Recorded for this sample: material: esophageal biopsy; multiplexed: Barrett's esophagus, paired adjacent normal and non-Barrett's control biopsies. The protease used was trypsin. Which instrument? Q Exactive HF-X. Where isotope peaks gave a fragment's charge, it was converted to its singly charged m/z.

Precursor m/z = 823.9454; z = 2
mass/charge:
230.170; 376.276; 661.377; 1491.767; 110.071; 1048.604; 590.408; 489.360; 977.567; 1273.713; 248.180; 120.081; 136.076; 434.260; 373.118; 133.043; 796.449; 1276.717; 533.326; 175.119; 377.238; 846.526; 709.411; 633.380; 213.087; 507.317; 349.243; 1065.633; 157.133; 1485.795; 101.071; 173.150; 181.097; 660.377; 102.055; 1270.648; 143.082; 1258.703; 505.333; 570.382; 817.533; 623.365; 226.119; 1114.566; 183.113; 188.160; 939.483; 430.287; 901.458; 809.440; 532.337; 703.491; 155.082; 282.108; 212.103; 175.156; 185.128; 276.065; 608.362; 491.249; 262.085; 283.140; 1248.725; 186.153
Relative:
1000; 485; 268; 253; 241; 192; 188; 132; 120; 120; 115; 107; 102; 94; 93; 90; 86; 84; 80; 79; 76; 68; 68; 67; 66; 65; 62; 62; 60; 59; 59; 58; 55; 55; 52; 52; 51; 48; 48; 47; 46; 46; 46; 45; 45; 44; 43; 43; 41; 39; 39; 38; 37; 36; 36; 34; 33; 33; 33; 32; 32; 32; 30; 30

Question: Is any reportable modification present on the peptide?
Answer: The answer is yes: a TMT 6/10/11-plex tag on the N-terminus and a TMT 6/10/11-plex tag on K10.

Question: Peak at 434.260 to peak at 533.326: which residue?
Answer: The two peaks differ by 99.066; this matches valine (V), residue mass 99.068.

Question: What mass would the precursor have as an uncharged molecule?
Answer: 1645.876 Da, obtained as 2 × (m/z − 1.00728).

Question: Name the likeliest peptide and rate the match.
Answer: [TMT6plex]-FGVEFETTMK[TMT6plex]
Reliability: 99%

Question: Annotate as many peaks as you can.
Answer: {"whole tag": 230.170, "y1": 376.276, "immonium F": 120.081, "b2": 434.260, "b3": 533.326, "b1": 377.238, "y4": 709.411, "y2": 507.317, "a1": 349.243, "immonium E": 102.055, "y9": 1270.648, "a3": 505.333, "y7": 1114.566, "b5": 809.440, "y3": 608.362}